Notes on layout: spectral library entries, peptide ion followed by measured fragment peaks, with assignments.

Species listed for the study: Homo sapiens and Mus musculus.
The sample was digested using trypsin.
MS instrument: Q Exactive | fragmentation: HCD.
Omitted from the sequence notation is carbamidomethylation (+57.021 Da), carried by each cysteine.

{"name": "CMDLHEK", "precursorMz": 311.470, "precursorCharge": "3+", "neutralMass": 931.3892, "mz": [641.324, 551.319, 524.248, 520.280, 509.269, 508.255, 459.246, 444.257, 438.234, 421.208, 420.224, 413.215, 409.223, 389.239, 366.178, 362.202, 361.217, 330.694, 322.187, 321.166, 292.129, 280.640, 279.173, 276.156, 274.119, 267.108, 264.131, 263.653, 262.140, 258.145, 251.150, 247.106, 246.123, 243.133, 242.150, 240.134, 230.127, 217.137, 216.079, 215.138, 207.112, 205.100, 201.124, 200.102, 199.054, 187.107, 185.128, 183.077, 180.101, 175.119, 166.114, 157.134, 157.097, 155.081, 147.113, 136.076, 130.086, 129.102, 127.050, 120.081, 116.017, 110.071, 104.053, 101.071], "abundance": [90, 245, 90, 125, 117, 134, 120, 175, 193, 683, 480, 184, 74, 279, 79, 77, 152, 136, 201, 93, 117, 67, 72, 243, 193, 113, 130, 74, 104, 296, 72, 157, 213, 75, 140, 101, 360, 95, 81, 135, 128, 282, 153, 75, 273, 67, 141, 141, 77, 325, 96, 999, 531, 136, 760, 266, 432, 535, 93, 230, 69, 305, 163, 283], "label": ["y5", "", "", "", "y4-NH3", "", "", "", "", "", "", "y3", "", "", "DLH internal", "", "", "", "", "y5++", "", "", "", "y2", "", "", "", "y4++", "", "y2-H2O", "", "", "", "", "", "", "", "", "", "", "y3++", "", "", "", "", "", "", "", "", "", "", "", "", "", "y1", "", "y1-NH3", "y1-H2O", "", "", "", "imm(H)", "imm(M)", ""]}
Match confidence: 99%

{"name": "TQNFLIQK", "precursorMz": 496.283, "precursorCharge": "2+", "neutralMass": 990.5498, "mz": [873.481, 762.452, 745.431, 743.412, 701.439, 648.409, 501.340, 488.286, 486.235, 484.222, 468.295, 457.244, 436.753, 388.256, 375.203, 373.283, 373.151, 371.138, 353.218, 347.210, 344.156, 304.162, 275.172, 262.118, 261.159, 260.197, 258.145, 257.161, 253.093, 248.069, 242.150, 240.134, 239.151, 234.124, 233.165, 230.114, 227.176, 213.087, 213.033, 212.103, 204.135, 202.118, 201.124, 199.181, 197.129, 195.076, 191.118, 185.092, 178.050, 175.119, 147.113, 143.118, 140.071, 136.076, 131.081, 130.086, 129.102, 129.066, 120.081, 119.082, 110.071, 105.066, 102.055, 101.071], "abundance": [159, 616, 135, 106, 73, 197, 256, 126, 120, 72, 71, 126, 142, 484, 723, 100, 138, 157, 73, 93, 128, 72, 532, 334, 126, 293, 599, 346, 77, 76, 185, 149, 82, 115, 76, 833, 72, 134, 77, 179, 128, 103, 101, 99, 105, 501, 75, 97, 73, 201, 926, 79, 71, 348, 71, 576, 725, 103, 615, 999, 251, 275, 103, 229], "label": ["y7-NH3", "y6", "y6-NH3", "", "", "y5", "y4", "NFLI internal", "", "", "", "", "", "y3", "NFL internal", "", "", "", "", "", "b3", "", "y2", "NF internal", "FL internal", "", "y2-NH3", "y2-H2O", "", "", "IQ internal", "", "", "NF-CO internal", "FL-CO internal", "b2", "LI internal", "b2-NH3", "", "b2-H2O", "", "a2", "", "LI-CO internal", "", "", "", "", "", "", "y1", "", "", "", "", "y1-NH3", "y1-H2O", "", "imm(F)", "", "", "", "", "imm(Q)"]}
Match confidence: 99%

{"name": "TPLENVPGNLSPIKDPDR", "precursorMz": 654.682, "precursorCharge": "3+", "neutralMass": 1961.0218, "mz": [1308.699, 927.494, 922.486, 892.389, 884.487, 840.459, 813.881, 799.883, 761.424, 749.854, 704.372, 669.837, 637.333, 630.322, 605.316, 555.280, 553.302, 502.224, 469.243, 446.224, 441.236, 436.218, 420.733, 387.199, 357.177, 340.189, 312.193, 294.180, 269.125, 244.166, 244.093, 243.134, 234.146, 229.118, 228.134, 215.139, 212.103, 211.144, 201.123, 200.140, 199.108, 187.072, 186.124, 186.087, 185.092, 183.150, 183.113, 175.119, 173.128, 171.113, 169.097, 159.092, 155.081, 147.113, 143.118, 136.076, 133.043, 130.086, 129.102, 120.081, 110.071, 104.053, 102.055, 101.071], "abundance": [151, 165, 182, 139, 113, 493, 242, 104, 245, 129, 161, 267, 111, 142, 155, 92, 95, 93, 87, 301, 110, 88, 185, 999, 129, 109, 148, 124, 236, 110, 128, 130, 178, 88, 140, 141, 85, 223, 233, 87, 280, 89, 122, 90, 128, 385, 93, 457, 125, 285, 86, 138, 86, 341, 127, 442, 114, 157, 443, 291, 302, 98, 157, 114], "label": ["y12", "y8", "y17-NH3++", "", "", "y7", "", "", "", "", "", "", "", "y5", "", "b5", "PLENV internal", "y4", "PGNLS internal", "", "b4", "", "y7++", "y3", "LEN internal", "PLE internal", "b3", "b3-H2O", "PGN internal", "", "", "", "", "", "", "", "", "", "", "", "b2", "", "", "", "", "", "", "y1", "", "a2", "", "", "", "", "", "", "", "", "", "", "", "", "imm(E)", ""]}
Match confidence: 99%